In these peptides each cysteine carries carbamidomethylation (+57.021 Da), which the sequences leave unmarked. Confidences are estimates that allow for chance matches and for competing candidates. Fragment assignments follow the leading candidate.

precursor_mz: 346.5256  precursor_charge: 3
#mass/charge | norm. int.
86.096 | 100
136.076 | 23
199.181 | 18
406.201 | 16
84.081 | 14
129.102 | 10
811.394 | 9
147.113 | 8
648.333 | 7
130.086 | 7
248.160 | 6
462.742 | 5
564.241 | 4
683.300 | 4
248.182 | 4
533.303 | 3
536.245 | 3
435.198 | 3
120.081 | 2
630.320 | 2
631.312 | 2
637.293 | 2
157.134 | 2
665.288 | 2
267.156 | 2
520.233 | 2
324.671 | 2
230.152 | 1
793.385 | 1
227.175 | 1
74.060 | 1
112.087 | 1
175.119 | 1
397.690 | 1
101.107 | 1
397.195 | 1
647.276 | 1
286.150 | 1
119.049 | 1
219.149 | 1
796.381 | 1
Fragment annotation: 147.113: y1 +K | 74.060: y1(2+) | 248.160: y2 +T | 533.303: y4 +RE | 267.156: y4(2+) | 648.333: y5 +D | 324.671: y5(2+) | 811.394: y6 +Y | 406.201: y6(2+) | 462.742: y7(2+) +I | 227.175: b2 +LI | 129.102: y1-H2O | 130.086: y1-NH3 | 230.152: y2-H2O | 630.320: y5-H2O | 793.385: y6-H2O | 397.195: y6-H2O(2+) | 397.690: y6-NH3(2+) | 199.181: a2 | 286.150: internal RE | 435.198: internal YDR | 564.241: internal YDRE | 84.081: K-NH3 immonium | 86.096: L/I immonium | 101.107: K immonium | 112.087: R-NH3 immonium | 136.076: Y immonium
Top candidate: LIYDRETK
ID confidence: almost certain, 99%
PTMs: none | Explained intensity: 89% | Observed mass: 1036.555 Da | Order not fixed by the main ion series: R5-E6

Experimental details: enzyme=trypsin.